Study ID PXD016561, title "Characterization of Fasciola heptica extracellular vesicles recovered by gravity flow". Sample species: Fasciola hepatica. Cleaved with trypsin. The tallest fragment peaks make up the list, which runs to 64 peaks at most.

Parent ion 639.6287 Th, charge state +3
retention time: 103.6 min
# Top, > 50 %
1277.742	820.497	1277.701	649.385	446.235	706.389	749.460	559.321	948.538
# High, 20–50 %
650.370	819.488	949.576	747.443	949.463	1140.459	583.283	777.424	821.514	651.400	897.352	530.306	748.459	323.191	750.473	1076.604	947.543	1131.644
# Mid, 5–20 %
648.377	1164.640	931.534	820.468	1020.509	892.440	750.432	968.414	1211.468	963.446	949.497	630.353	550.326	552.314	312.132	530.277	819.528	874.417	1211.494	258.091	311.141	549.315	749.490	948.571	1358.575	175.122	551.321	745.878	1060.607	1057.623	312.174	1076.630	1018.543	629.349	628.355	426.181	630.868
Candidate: MAHNWQEAGDAFLEAAR
Certainty: very strong
Other contenders: none
Mods: none
Theoretical neutral mass: 1915.8635 Da
Share of listed intensity explained: 24%
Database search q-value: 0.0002
Protein match: Beta-soluble NSF attachment protein isoform B (D915_002740, A0A4E0RFH1)
Location: 53-69
Order taken from the database: M1-E7, E14-A16
Peak annotations:
m/z 175.122: y1
m/z 446.235: y4
m/z 559.321: y5
m/z 706.389: y6
m/z 777.424: y7
m/z 892.440: y8
m/z 897.352: b7
m/z 949.463: y9
m/z 968.414: b8
m/z 1020.509: y10
m/z 1140.459: b10
m/z 1211.494: b11
m/z 1358.575: b12